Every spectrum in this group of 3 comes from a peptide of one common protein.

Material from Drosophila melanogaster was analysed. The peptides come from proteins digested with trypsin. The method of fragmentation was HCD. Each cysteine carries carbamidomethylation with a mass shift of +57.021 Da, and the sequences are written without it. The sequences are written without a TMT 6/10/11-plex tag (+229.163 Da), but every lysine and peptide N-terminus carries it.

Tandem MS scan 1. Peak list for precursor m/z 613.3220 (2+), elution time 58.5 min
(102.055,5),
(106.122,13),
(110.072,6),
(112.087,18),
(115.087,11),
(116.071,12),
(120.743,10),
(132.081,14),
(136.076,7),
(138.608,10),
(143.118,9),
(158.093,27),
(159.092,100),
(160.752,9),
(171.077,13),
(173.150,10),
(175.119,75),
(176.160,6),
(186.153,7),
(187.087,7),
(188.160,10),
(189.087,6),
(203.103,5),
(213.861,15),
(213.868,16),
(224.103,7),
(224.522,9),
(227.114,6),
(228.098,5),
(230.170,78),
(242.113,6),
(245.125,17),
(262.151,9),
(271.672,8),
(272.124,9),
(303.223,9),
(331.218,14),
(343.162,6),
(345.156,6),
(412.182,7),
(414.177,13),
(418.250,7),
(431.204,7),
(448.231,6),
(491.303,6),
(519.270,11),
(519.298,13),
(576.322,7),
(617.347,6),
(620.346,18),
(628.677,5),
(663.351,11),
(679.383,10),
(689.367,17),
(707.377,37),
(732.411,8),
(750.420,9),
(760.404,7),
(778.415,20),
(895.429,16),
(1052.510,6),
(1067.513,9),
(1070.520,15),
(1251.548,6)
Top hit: TSTTSAWSR
Confidence: high
Peak assignments:
(102.055,5) [none],
(106.122,13) [none],
(110.072,6) [none],
(112.087,18) [immonium R-NH3],
(115.087,11) [none],
(116.071,12) [none],
(120.743,10) [none],
(132.081,14) [none],
(136.076,7) [none],
(138.608,10) [none],
(143.118,9) [none],
(158.093,27) [y1-NH3+],
(159.092,100) [immonium W],
(160.752,9) [none],
(171.077,13) [internal-ST-H2O],
(173.150,10) [none],
(175.119,75) [y1+],
(176.160,6) [none],
(186.153,7) [none],
(187.087,7) [none],
(188.160,10) [none],
(189.087,6) [internal-ST],
(203.103,5) [internal-TT],
(213.861,15) [none],
(213.868,16) [none],
(224.103,7) [none],
(224.522,9) [none],
(227.114,6) [none],
(228.098,5) [none],
(230.170,78) [intact tag],
(242.113,6) [none],
(245.125,17) [y2-NH3+],
(262.151,9) [y2+],
(271.672,8) [none],
(272.124,9) [none],
(303.223,9) [a1+],
(331.218,14) [b1+],
(343.162,6) [none],
(345.156,6) [internal-SAW],
(412.182,7) [none],
(414.177,13) [none],
(418.250,7) [b2+],
(431.204,7) [y3-NH3+],
(448.231,6) [y3+],
(491.303,6) [a3+],
(519.270,11) [y4+],
(519.298,13) [b3+],
(576.322,7) [none],
(617.347,6) [none],
(620.346,18) [b4+],
(628.677,5) [none],
(663.351,11) [none],
(679.383,10) [a5+],
(689.367,17) [b5-H2O+],
(707.377,37) [b5+],
(732.411,8) [none],
(750.420,9) [a6+],
(760.404,7) [b6-H2O+],
(778.415,20) [b6+],
(895.429,16) [y8+],
(1052.510,6) [none],
(1067.513,9) [none],
(1070.520,15) [none],
(1251.548,6) [none]

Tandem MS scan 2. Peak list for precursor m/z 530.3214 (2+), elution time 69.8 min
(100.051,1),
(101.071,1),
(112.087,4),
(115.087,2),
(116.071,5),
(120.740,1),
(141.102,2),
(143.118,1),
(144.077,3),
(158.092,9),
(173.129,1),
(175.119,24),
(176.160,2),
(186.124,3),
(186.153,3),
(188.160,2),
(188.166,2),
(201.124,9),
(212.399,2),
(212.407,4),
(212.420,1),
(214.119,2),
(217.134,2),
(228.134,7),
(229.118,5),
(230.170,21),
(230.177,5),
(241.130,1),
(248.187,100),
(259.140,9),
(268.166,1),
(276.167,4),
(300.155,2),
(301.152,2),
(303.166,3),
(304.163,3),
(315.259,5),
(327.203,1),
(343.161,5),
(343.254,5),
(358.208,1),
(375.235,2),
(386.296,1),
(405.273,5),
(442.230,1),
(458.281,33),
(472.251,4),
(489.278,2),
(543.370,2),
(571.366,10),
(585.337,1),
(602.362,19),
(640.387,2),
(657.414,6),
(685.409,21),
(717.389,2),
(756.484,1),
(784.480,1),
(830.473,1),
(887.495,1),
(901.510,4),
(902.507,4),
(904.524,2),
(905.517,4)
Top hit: LDINVTR
Confidence: high
Peak assignments:
(100.051,1) [none],
(101.071,1) [none],
(112.087,4) [immonium R-NH3],
(115.087,2) [none],
(116.071,5) [none],
(120.740,1) [none],
(141.102,2) [none],
(143.118,1) [none],
(144.077,3) [none],
(158.092,9) [y1-NH3+],
(173.129,1) [none],
(175.119,24) [y1+],
(176.160,2) [none],
(186.124,3) [none],
(186.153,3) [none],
(188.160,2) [none],
(188.166,2) [none],
(201.124,9) [none],
(212.399,2) [none],
(212.407,4) [none],
(212.420,1) [none],
(214.119,2) [none],
(217.134,2) [none],
(228.134,7) [none],
(229.118,5) [none],
(230.170,21) [intact tag],
(230.177,5) [none],
(241.130,1) [none],
(248.187,100) [none],
(259.140,9) [y2-NH3+],
(268.166,1) [none],
(276.167,4) [y2+],
(300.155,2) [none],
(301.152,2) [none],
(303.166,3) [none],
(304.163,3) [none],
(315.259,5) [a1+],
(327.203,1) [internal-INV],
(343.161,5) [internal-DIN],
(343.254,5) [b1+],
(358.208,1) [y3-NH3+],
(375.235,2) [y3+],
(386.296,1) [none],
(405.273,5) [none],
(442.230,1) [internal-DINV],
(458.281,33) [b2+],
(472.251,4) [y4-NH3+],
(489.278,2) [y4+],
(543.370,2) [a3+],
(571.366,10) [b3+],
(585.337,1) [y5-NH3+],
(602.362,19) [y5+],
(640.387,2) [none],
(657.414,6) [a4+],
(685.409,21) [b4+],
(717.389,2) [y6+],
(756.484,1) [a5+],
(784.480,1) [b5+],
(830.473,1) [none],
(887.495,1) [none],
(901.510,4) [none],
(902.507,4) [none],
(904.524,2) [none],
(905.517,4) [none]

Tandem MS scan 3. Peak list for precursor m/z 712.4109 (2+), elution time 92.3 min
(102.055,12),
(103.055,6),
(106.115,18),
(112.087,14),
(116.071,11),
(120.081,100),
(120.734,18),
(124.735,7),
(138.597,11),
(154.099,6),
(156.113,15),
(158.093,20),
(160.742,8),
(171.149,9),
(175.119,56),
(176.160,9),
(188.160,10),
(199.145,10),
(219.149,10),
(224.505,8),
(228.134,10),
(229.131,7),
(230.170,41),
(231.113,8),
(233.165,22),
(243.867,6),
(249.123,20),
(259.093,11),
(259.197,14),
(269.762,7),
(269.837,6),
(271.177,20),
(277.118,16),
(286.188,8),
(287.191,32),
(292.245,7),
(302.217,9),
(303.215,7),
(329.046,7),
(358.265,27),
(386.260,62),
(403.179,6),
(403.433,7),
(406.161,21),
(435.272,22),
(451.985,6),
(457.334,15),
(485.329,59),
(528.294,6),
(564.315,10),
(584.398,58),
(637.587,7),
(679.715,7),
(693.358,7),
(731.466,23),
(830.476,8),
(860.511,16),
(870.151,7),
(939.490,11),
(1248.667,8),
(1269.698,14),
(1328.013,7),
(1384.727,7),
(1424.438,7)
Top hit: GVVVFEEFLR
Confidence: high
Peak assignments:
(102.055,12) [immonium E],
(103.055,6) [none],
(106.115,18) [none],
(112.087,14) [immonium R-NH3],
(116.071,11) [none],
(120.081,100) [immonium F],
(120.734,18) [none],
(124.735,7) [none],
(138.597,11) [none],
(154.099,6) [none],
(156.113,15) [none],
(158.093,20) [y1-NH3+],
(160.742,8) [none],
(171.149,9) [internal-VV-CO],
(175.119,56) [y1+],
(176.160,9) [none],
(188.160,10) [none],
(199.145,10) [internal-VV],
(219.149,10) [none],
(224.505,8) [none],
(228.134,10) [none],
(229.131,7) [none],
(230.170,41) [intact tag],
(231.113,8) [none],
(233.165,22) [none],
(243.867,6) [none],
(249.123,20) [internal-FE-CO],
(259.093,11) [internal-EE],
(259.197,14) [a1+],
(269.762,7) [none],
(269.837,6) [none],
(271.177,20) [y2-NH3+],
(277.118,16) [internal-FE],
(286.188,8) [none],
(287.191,32) [b1+],
(292.245,7) [none],
(302.217,9) [none],
(303.215,7) [none],
(329.046,7) [none],
(358.265,27) [a2+],
(386.260,62) [b2+],
(403.179,6) [none],
(403.433,7) [none],
(406.161,21) [internal-FEE],
(435.272,22) [y3+],
(451.985,6) [none],
(457.334,15) [a3+],
(485.329,59) [b3+],
(528.294,6) [none],
(564.315,10) [y4+],
(584.398,58) [b4+],
(637.587,7) [none],
(679.715,7) [none],
(693.358,7) [y5+],
(731.466,23) [b5+],
(830.476,8) [none],
(860.511,16) [b6+],
(870.151,7) [none],
(939.490,11) [y7+],
(1248.667,8) [none],
(1269.698,14) [none],
(1328.013,7) [none],
(1384.727,7) [none],
(1424.438,7) [none]

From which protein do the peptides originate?
DNA primase small subunit (Prim1, Q24317).

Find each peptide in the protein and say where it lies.
TSTTSAWSR (307-315), LDINVTR (333-339), GVVVFEEFLR (416-425).

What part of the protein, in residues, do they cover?
6%, that is 26 of 438 residues.